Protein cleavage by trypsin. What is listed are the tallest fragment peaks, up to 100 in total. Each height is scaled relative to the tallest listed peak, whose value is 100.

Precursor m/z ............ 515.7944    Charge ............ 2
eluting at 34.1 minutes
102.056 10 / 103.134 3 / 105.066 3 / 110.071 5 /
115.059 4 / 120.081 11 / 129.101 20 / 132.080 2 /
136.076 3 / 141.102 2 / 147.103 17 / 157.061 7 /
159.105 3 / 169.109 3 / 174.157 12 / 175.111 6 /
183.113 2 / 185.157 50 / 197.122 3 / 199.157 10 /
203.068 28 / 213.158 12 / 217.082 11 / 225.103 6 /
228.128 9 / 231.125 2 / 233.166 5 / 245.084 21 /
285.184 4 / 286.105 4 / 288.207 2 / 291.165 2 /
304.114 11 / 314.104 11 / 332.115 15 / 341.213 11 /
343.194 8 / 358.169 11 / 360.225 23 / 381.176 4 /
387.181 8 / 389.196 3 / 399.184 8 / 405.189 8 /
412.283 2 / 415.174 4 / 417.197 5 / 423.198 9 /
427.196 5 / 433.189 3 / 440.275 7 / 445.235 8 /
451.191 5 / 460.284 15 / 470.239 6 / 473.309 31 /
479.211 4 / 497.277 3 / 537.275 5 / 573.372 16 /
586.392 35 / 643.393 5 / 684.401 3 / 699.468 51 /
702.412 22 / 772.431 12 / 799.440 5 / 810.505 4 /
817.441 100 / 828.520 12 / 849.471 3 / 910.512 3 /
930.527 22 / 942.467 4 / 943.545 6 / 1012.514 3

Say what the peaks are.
{"y3 +NVK": 360.225, "y4 +I": 473.309, "y5 +L": 586.392, "y6 +L": 699.468, "y7 +E": 828.520, "y8 +N[+0.9840]": 943.545, "b2 +SN[+0.9840]": 203.068, "y1-H2O": 129.101, "y3-NH3": 343.194, "y5-NH3(2+)": 285.184, "y7-H2O": 810.505, "b3-H2O": 314.104, "a3": 304.114, "immonium E": 102.056}

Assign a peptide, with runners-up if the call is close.
SN[+0.9840]ELLINVK - 0.99